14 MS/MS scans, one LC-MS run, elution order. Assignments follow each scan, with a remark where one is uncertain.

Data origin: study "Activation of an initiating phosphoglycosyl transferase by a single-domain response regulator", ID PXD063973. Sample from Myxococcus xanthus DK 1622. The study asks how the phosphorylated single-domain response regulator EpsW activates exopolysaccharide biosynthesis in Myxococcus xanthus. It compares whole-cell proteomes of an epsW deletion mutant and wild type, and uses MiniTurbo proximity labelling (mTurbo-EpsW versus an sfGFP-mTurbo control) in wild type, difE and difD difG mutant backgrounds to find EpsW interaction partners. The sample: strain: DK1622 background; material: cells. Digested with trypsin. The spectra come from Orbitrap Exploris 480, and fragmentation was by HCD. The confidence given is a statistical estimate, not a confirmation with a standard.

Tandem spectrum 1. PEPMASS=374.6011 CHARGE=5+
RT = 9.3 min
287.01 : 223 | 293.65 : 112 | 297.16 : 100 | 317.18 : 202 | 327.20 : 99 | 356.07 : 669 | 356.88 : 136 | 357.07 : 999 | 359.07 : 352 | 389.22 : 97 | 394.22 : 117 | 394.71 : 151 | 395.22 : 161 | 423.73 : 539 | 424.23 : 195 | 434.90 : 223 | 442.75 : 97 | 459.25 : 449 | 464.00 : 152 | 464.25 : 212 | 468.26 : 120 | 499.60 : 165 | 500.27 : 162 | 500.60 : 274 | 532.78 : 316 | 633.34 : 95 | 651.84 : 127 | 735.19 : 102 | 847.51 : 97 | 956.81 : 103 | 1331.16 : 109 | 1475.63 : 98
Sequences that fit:
  QGGKPVTHFAGGVSNTRR (probable, 90%)
Bond coverage: 8 of 17; Observed mass: 1867.969 Da
Marked peaks: y5²⁺ 317.18, b8-H2O²⁺ 394.22, b8-NH3²⁺ 394.71, y7²⁺ 395.22, y8²⁺ 423.73, y12³⁺ 434.90, y9²⁺ 459.25, b5 468.26, y14³⁺ 500.27, y14³⁺ isotope 500.60, y10²⁺ 532.78, y5 633.34, y12²⁺ 651.84

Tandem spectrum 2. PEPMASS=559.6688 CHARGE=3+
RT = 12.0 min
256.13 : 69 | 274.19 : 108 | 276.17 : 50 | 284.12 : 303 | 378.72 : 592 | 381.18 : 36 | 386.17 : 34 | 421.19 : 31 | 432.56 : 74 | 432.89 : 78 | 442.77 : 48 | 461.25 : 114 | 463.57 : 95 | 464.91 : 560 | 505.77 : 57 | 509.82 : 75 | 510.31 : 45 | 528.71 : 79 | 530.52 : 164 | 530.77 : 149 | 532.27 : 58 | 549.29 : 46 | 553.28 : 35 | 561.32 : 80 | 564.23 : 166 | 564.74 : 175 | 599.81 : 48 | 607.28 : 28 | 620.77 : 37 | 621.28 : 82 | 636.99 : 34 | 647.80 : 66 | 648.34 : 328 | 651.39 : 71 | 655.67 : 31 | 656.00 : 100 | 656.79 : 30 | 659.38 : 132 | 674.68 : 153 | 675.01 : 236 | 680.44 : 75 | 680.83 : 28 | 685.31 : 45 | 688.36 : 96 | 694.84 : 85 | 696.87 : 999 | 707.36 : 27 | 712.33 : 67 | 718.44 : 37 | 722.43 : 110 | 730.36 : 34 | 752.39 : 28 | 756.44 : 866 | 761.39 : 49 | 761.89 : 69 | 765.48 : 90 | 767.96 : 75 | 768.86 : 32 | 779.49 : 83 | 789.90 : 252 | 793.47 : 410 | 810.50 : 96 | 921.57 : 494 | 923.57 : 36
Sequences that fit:
  AAVGRPVAAKPVVSQAR (secure, 99%)
Bond coverage: 7 of 16; Observed mass: 1675.985 Da
Marked peaks: y7²⁺ 378.72, y8²⁺ 442.77, y4 461.25, b11²⁺ 509.82, b7 651.39, y6 659.38, b8 722.43, y7 756.44, a9 765.48, y15²⁺ 767.96, b9 793.47, b10 921.57

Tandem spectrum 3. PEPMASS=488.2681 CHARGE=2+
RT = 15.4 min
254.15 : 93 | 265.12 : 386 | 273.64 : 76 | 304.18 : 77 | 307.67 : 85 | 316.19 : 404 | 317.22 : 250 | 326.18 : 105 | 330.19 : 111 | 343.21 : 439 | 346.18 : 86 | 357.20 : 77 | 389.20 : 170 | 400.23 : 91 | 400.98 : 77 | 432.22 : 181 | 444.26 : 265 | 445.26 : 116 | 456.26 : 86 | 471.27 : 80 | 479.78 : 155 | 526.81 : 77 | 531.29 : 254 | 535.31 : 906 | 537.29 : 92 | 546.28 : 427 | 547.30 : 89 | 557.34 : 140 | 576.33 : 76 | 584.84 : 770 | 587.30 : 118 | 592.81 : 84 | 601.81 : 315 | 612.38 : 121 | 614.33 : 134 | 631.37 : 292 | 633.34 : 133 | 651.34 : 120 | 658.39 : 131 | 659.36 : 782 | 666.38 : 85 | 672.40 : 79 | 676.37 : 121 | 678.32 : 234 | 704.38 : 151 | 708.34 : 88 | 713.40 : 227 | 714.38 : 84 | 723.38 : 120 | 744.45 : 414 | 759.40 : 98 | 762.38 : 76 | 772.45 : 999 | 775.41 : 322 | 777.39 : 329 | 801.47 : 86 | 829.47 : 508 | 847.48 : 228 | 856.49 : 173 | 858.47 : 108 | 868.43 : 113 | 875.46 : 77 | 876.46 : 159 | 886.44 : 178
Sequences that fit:
  VVVM[Oxidation]VAGER (probable, 90%)
Bond coverage: 5 of 8; Observed mass: 974.522 Da
Marked peaks: y7-CH4SO²⁺ 357.20, y7²⁺ 389.20, y4 432.22, b4 445.26, y5 531.29, y6 678.32, y7-CH4SO 713.40, y7-H2O 759.40, y7 777.39, y8-H2O 858.47, y8 876.46

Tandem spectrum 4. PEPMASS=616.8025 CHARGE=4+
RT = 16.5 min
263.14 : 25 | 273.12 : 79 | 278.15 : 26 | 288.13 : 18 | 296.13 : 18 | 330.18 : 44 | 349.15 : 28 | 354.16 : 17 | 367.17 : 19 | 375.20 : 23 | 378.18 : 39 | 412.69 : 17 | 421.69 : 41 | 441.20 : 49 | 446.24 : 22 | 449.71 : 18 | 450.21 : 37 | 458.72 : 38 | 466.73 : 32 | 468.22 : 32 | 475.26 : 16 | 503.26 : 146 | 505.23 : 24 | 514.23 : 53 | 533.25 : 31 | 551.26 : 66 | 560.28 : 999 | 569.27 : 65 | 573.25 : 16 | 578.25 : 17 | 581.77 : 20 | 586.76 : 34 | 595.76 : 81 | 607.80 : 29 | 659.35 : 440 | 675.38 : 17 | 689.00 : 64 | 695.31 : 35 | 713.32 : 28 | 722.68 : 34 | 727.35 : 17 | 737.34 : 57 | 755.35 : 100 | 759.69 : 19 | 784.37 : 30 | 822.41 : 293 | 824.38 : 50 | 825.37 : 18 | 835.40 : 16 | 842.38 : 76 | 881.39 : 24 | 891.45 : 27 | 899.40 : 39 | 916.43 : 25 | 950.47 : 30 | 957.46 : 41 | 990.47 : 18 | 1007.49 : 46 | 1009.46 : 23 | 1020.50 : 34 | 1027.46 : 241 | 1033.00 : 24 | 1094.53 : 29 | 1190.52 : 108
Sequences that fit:
  LGQTPEGADREPLHQALTDC[Carbamidomethyl]QK (uncertain, 60%)
Observed mass: 2463.181 Da
Marked peaks: b11-NH3²⁺ 569.27, y18³⁺ 689.00, y19³⁺ 722.68, y21³⁺ 784.37, y7 835.40, b10-H2O 1007.49, y18²⁺ 1033.00
Probably mixed in: VLESESIAGATR, charge 2, m/z 616.83; its peaks: y5 475.26, y7 675.38, y9 891.45, y10 1020.50

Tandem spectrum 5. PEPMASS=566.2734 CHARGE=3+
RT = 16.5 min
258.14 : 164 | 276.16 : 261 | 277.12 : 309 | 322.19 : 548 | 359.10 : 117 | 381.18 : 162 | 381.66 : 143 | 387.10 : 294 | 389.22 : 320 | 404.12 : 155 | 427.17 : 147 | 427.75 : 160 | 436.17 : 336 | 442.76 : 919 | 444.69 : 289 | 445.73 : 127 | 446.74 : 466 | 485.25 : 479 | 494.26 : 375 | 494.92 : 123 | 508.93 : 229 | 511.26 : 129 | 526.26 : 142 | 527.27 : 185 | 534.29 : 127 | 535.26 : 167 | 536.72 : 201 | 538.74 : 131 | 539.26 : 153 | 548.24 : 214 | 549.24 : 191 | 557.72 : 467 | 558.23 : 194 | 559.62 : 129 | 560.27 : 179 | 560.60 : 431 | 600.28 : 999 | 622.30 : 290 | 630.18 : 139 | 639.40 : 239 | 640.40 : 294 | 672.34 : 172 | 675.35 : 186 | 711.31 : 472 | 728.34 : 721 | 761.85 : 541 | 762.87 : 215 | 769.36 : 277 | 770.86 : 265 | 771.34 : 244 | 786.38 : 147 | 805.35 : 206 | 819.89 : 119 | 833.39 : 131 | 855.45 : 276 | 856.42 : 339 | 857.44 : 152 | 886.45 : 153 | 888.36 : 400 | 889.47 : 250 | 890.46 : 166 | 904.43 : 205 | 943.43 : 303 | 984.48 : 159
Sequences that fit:
  RSAMTEEDRAFLDR (probable, 90%)
Bond coverage: 6 of 13; Observed mass: 1695.798 Da
Marked peaks: y6²⁺ 389.22, y7²⁺ 446.74, y8²⁺ 511.26, b9²⁺ 538.74, parent-H2O³⁺ 560.27, parent-NH3³⁺ 560.60, b13²⁺ 761.85, y13²⁺ 770.86, b7 805.35

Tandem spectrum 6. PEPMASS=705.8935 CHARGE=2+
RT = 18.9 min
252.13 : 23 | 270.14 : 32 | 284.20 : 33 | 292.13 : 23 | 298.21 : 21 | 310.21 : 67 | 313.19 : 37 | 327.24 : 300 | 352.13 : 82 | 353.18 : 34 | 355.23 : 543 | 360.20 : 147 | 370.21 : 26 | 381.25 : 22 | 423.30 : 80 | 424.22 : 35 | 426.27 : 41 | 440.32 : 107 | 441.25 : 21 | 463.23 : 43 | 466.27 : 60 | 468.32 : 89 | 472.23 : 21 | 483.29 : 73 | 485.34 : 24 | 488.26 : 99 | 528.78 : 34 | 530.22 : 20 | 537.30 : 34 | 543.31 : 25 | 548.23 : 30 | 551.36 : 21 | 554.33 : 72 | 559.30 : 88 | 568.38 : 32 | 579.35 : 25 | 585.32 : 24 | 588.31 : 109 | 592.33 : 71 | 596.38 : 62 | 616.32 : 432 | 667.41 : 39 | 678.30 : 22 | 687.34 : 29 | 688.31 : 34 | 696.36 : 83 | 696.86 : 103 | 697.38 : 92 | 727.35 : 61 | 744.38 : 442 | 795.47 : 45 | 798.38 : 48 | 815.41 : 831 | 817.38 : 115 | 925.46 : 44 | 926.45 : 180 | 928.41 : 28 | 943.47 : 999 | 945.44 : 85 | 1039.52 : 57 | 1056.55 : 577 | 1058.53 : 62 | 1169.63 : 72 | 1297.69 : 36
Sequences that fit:
  IGALLQAQGAQGQR (secure, 99%)
Bond coverage: 10 of 13; Observed mass: 1409.772 Da
Marked peaks: internal ALL 298.21, internal LQA 313.19, a4 327.24, b4 355.23, y3 360.20, internal ALLQ 426.27, a5 440.32, internal LQAQ 441.25, b5 468.32, y9²⁺ 472.23, y4 488.26, y10²⁺ 528.78, y5 559.30, a6 568.38, b6-NH3 579.35, y11²⁺ 585.32, b6 596.38, y6 616.32, b7 667.41, parent-NH3²⁺ 697.38, y7-NH3 727.35, y7 744.38, b8 795.47, y8-NH3 798.38, y8 815.41, y9-NH3 926.45, y9 943.47, y10-NH3 1039.52, y10 1056.55, y11 1169.63, y13 1297.69

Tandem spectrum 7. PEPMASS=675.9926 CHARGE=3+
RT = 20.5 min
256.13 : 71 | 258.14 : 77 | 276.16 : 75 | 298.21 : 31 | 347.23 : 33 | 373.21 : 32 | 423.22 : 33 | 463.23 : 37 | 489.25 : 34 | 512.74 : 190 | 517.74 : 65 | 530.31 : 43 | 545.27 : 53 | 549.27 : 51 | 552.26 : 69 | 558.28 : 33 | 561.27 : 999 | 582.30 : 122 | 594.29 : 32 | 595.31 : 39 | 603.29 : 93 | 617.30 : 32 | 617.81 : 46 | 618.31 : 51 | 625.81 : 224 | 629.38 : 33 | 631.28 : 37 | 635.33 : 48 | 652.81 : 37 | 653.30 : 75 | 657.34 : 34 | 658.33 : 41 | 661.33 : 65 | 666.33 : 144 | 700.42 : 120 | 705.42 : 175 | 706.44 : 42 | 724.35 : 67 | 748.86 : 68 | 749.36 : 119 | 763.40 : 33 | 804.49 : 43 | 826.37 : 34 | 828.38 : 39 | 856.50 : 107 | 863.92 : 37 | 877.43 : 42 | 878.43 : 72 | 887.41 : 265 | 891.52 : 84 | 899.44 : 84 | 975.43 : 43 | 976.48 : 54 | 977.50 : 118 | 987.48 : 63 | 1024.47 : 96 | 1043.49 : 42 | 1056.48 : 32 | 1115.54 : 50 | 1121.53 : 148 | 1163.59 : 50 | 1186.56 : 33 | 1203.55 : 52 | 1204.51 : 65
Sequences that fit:
  YGEEGIDGNEASVGTTVTVK (uncertain, 60%)
Observed mass: 2024.956 Da
Marked peaks: y3 347.23, y5-NH3 530.31, b6-H2O 631.28, y7 705.42, y8 804.49, y9 891.52
Probably mixed in: DLPHYEATFEK, charge 2, m/z 675.32; its peaks: y2 276.16, y3 423.22, b4 463.23, y6 724.35, b7 826.37, y7 887.41, y8 1024.47, y9 1121.53

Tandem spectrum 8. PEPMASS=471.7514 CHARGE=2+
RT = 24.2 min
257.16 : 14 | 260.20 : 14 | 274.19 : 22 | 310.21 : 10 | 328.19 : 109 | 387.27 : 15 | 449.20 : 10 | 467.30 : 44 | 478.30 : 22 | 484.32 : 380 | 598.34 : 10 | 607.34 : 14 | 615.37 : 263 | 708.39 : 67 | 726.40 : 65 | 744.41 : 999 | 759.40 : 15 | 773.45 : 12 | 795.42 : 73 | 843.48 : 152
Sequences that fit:
  FSTEFALK (probable, 90%)
Bond coverage: 5 of 7; Observed mass: 941.488 Da
Marked peaks: y2 260.20, y4 478.30, y5 607.34, y6 708.39, y7 795.42
Probably mixed in: VVEMPLVR, charge 2, m/z 471.78; its peaks: y2 274.19, b3 328.19, y3 387.27, y4 484.32, y5 615.37, y6 744.41, y7 843.48

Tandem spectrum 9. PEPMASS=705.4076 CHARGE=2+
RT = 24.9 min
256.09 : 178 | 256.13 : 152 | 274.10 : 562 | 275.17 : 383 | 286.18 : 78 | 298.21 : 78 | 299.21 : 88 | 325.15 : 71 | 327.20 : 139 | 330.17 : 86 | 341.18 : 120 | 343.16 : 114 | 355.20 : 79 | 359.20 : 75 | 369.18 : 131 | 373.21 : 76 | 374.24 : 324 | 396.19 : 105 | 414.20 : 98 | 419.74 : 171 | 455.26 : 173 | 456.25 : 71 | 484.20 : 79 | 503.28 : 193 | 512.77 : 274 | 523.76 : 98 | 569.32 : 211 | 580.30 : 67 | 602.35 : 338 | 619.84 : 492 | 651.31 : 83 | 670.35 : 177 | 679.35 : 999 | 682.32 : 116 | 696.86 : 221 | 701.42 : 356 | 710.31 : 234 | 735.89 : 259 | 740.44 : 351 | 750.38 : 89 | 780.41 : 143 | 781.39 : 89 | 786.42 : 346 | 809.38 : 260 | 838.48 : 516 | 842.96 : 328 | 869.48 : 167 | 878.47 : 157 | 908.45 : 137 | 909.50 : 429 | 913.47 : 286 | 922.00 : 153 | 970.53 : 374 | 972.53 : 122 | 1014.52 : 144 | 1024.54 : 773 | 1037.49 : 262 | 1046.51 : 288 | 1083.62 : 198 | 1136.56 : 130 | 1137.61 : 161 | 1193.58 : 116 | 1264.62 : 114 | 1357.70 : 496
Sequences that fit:
  AGVVLTEPVQAVAR (probable, 90%)
Bond coverage: 4 of 13; Observed mass: 1408.801 Da
Marked peaks: a4 299.21, b4 327.20, y7 740.44, y8 869.48, y9 970.53, y10 1083.62

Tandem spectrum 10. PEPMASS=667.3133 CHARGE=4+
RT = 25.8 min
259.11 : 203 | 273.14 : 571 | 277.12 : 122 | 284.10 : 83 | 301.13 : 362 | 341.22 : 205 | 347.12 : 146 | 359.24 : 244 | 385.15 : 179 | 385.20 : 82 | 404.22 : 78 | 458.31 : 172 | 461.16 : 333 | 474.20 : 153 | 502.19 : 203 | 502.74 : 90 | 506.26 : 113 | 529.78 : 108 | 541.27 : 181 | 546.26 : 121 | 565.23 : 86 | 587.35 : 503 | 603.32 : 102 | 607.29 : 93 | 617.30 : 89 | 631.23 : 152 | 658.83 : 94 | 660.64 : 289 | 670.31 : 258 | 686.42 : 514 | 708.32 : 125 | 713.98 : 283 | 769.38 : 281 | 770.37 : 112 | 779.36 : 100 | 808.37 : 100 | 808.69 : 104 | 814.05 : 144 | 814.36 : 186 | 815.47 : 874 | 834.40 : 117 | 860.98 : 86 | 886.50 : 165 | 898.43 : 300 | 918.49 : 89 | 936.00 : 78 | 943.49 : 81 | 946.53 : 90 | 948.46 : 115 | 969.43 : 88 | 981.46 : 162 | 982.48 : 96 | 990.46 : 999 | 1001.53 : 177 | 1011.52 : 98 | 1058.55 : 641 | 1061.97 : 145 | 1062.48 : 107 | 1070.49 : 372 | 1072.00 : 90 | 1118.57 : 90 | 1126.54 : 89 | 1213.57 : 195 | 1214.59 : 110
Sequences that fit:
  LINWC[Carbamidomethyl]PSC[Carbamidomethyl]HTALSDLEVEHQEK (secure, 99%)
Bond coverage: 11 of 21; Observed mass: 2665.224 Da
Marked peaks: b3 341.22, y6²⁺ 385.20, y3 404.22, internal NWC[Carbamidomethyl] 461.16, y8²⁺ 506.26, y4 541.27, y10²⁺ 607.29, y17³⁺ 660.64, y5 670.31, y18³⁺ 713.98, y6 769.38, y7 898.43, y17-H2O²⁺ 981.46, y17²⁺ 990.46, y8 1011.52, y18-NH3²⁺ 1061.97, y18²⁺ 1070.49, y9 1126.54, y10 1213.57

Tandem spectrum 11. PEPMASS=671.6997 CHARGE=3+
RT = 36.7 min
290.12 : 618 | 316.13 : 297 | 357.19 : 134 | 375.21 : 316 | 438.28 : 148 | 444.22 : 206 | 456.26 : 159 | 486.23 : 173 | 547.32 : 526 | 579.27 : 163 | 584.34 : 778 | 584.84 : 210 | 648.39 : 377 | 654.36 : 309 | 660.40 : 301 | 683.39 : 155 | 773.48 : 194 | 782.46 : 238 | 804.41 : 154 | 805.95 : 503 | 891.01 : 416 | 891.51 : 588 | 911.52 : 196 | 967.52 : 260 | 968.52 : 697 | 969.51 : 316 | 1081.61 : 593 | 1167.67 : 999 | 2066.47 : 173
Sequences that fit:
  TMGIWEKPPEALLTALSR (probable, 90%)
Bond coverage: 8 of 17; Observed mass: 2012.077 Da
Marked peaks: b3 290.12, internal WE 316.13, internal GIW 357.19, y5 547.32, y11²⁺ 584.34, y12²⁺ 648.39, y6 660.40, y7 773.48, y14²⁺ 805.95, y16²⁺ 891.01, y16²⁺ isotope 891.51, y11 1167.67

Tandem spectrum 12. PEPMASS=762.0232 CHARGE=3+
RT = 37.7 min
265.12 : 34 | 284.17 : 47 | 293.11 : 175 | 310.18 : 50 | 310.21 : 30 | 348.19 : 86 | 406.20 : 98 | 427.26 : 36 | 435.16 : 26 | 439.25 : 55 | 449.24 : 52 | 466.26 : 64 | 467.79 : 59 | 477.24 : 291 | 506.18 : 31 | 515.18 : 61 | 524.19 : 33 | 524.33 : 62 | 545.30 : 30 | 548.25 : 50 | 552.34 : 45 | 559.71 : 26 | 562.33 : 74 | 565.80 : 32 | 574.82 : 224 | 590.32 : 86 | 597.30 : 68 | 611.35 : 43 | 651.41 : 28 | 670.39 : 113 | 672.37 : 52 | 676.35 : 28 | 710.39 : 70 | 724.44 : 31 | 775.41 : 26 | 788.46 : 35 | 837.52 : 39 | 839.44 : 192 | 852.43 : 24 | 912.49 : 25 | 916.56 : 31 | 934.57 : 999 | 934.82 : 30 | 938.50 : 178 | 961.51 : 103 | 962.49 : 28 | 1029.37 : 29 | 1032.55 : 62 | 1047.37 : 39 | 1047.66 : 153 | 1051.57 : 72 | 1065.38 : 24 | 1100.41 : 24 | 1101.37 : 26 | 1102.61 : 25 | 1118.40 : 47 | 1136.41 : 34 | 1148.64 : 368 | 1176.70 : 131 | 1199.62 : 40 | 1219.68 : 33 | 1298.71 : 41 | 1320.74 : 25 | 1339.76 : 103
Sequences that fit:
  DANGDEC[Carbamidomethyl]TTTAPLVELMGVYK (secure, 99%)
Bond coverage: 10 of 20; Observed mass: 2283.048 Da
Marked peaks: y2 310.18, internal PLV 310.21, internal PLVE 439.25, y4-NH3 449.24, y4 466.26, internal PLVEL 552.34, y10²⁺ 574.82, y5 597.30, y6 710.39, y7 839.44, y8 938.50, b10-H2O 1047.37, y9 1051.57, b10 1065.38, b11-H2O 1118.40, b11 1136.41, y10 1148.64, y11 1219.68, y12 1320.74
Probably mixed in: ALYELPLLDLVHK, charge 2, m/z 762.44; its peaks: y2 284.17, b3 348.19, b4 477.24, b5 590.32, y5 611.35, y6 724.44, y7 837.52, y8 934.57, y9 1047.66, y10 1176.70, y11 1339.76

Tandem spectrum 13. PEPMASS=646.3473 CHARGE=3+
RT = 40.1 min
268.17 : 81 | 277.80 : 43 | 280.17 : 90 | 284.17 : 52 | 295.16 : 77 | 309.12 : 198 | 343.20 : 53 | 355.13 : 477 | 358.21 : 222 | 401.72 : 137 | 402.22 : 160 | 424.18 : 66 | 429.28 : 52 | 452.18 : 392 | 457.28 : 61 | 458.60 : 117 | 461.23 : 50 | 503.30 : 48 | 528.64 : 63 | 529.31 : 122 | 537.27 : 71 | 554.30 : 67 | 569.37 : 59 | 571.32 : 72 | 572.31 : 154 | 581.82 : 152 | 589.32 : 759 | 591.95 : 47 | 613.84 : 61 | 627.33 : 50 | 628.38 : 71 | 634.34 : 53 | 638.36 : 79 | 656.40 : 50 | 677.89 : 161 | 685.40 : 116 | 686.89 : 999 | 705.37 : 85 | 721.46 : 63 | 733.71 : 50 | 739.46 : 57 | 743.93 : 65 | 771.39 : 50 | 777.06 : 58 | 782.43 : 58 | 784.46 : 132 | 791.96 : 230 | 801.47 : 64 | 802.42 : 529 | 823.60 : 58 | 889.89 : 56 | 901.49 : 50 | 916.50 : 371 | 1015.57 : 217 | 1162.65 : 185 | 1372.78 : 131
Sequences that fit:
  [Gln->pyro-Glu]-QGADPLPLFVDLVPHAHK (secure, 99%)
Bond coverage: 10 of 17; Observed mass: 1936.020 Da
Marked peaks: y2 284.17, y5²⁺ 295.16, b4 355.13, internal PLF 358.21, a5 424.18, b5 452.18, internal PLFV 457.28, internal PLFVD 572.31, y10²⁺ 581.82, y5 589.32, y11²⁺ 638.36, y12-H2O²⁺ 677.89, y12²⁺ 686.89, y7-NH3 784.46, y14²⁺ 791.96, y7 801.47, y8 916.50, y9 1015.57, y10 1162.65, y12 1372.78
Probably mixed in: VATLLAGLPVTVPAMTINR, charge 3, m/z 646.38; its peaks: b6 569.37, y6 705.37, y7 802.42, y8 901.49

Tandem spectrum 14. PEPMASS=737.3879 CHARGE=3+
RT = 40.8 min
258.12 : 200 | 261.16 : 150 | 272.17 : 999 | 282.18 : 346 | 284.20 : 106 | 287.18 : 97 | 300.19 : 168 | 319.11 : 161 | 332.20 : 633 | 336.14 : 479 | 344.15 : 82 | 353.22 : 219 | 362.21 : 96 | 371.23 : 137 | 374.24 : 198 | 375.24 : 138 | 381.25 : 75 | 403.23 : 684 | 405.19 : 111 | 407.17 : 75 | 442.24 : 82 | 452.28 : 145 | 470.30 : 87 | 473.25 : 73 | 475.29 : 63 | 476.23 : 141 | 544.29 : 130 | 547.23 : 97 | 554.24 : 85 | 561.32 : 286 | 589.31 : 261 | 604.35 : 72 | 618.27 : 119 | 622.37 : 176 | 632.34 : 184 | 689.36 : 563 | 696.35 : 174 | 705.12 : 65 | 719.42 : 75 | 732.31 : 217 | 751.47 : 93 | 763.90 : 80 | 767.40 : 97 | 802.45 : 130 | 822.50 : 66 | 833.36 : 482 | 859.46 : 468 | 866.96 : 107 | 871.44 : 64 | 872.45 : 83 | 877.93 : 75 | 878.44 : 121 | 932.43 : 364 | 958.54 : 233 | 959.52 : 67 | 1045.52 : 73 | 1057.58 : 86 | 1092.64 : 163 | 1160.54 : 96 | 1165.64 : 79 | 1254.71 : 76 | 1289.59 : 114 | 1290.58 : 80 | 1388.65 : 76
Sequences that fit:
  VSLVAPALAVEDIVTNAC[Carbamidomethyl]DPR (secure, 99%)
Bond coverage: 13 of 20; Observed mass: 2209.142 Da
Marked peaks: y2 272.17, b3-H2O 282.18, internal LVA 284.20, b3 300.19, internal VED 344.15, internal APAL 353.22, internal SLVA 371.23, b4-H2O 381.25, b5-H2O 452.28, b5 470.30, y4 547.23, y5 618.27, y6 732.31, b8 751.47, b9 822.50, y7 833.36, y8 932.43, y9 1045.52, y10 1160.54, b12 1165.64, y11 1289.59, y12 1388.65